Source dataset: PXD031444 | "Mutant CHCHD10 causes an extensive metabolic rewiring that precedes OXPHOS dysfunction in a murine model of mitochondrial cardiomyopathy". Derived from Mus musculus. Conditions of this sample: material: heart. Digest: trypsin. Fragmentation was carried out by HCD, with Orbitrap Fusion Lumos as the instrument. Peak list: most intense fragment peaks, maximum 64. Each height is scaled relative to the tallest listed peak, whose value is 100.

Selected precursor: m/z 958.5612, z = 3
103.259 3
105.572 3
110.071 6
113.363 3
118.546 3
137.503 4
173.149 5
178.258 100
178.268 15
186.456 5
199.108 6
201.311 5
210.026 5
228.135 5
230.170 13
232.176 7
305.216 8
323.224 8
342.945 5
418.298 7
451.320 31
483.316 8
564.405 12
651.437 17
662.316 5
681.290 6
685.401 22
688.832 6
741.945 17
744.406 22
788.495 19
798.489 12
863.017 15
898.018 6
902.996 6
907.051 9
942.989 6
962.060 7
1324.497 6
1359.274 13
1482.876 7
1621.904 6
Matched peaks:
451.320,y1+
564.405,y2+
651.437,y3+
788.495,y4+
418.298,b1+
483.316,b3++
685.401,b6++
1482.876,b7+
741.945,b7++
798.489,b8++
962.060,b11++
110.071,H immonium
305.216,cleaved tag
Peptide: (tmtpro)-IK(tmtpro)DEFQLLQAQYHSLK(tmtpro) (99%)
Calculated monoisotopic mass: 2872.6632 Da | Precursor error: -0.5 ppm | Share of listed intensity explained: 37% | Backbone bonds with an ion: 10 of 15 | Protein match: TLE family member 5 (Tle5, P63002) | Measured neutral mass: 2872.662 Da | Order taken from the database: K2-D3, E4-Q6, Q9-Q11